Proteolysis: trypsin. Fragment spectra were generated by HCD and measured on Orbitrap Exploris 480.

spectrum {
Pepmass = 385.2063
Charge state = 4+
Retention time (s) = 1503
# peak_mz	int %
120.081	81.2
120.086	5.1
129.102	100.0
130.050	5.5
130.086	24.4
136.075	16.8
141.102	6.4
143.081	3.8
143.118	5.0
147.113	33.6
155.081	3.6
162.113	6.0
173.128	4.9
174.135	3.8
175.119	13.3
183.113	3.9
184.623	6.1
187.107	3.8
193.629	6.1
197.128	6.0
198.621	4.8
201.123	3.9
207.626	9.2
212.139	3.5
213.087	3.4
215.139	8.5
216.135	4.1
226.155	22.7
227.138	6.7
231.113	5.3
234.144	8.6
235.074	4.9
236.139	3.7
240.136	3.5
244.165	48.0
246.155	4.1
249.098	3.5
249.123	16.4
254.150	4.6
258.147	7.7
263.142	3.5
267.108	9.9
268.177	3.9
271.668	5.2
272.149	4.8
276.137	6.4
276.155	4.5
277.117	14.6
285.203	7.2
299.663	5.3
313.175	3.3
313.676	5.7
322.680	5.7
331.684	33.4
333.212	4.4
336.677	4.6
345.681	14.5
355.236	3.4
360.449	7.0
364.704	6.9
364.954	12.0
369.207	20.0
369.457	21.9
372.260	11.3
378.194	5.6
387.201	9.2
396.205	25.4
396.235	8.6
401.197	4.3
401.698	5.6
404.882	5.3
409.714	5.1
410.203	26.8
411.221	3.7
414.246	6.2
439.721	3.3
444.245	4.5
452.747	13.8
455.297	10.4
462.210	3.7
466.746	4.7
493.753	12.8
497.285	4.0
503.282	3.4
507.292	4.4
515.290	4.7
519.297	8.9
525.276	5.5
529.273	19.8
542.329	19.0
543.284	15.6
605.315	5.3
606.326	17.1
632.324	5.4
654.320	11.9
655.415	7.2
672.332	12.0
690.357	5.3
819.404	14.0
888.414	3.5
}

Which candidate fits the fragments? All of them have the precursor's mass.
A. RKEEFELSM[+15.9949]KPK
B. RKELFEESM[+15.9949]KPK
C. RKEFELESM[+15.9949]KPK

Candidate A, RKEEFELSM[+15.9949]KPK. Matched b and y ions per candidate: 15 for A, 9 for B and 11 for C.

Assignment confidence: 99%
Marked peaks: 120.081 [imm(F)]; 129.102 [y1-H2O]; 130.086 [y1-NH3]; 147.113 [y1]; 198.621 [b3-H2O^2]; 207.626 [b3^2]; 226.155 [y2-H2O]; 227.138 [y2-NH3]; 244.165 [y2]; 263.142 [b4-H2O^2]; 268.177 [b2-NH3]; 272.149 [b4^2]; 285.203 [b2]; 336.677 [b5-H2O^2]; 345.681 [b5^2]; 355.236 [y3-NH3]; 369.207 [prec-CH4SO^4]; 369.457 [prec-CH4SO^4 isotope]; 372.260 [y3]; 396.235 [b3-H2O]; 401.197 [b6-H2O^2]; 410.203 [b6^2]; 414.246 [b3]; 455.297 [y4-CH4SO]; 466.746 [b7^2]; 515.290 [a4]; 519.297 [y4]; 525.276 [b4-H2O]; 542.329 [y5-CH4SO]; 543.284 [b4]; 606.326 [y5]; 655.415 [y6-CH4SO]; 690.357 [b5]; 819.404 [b6]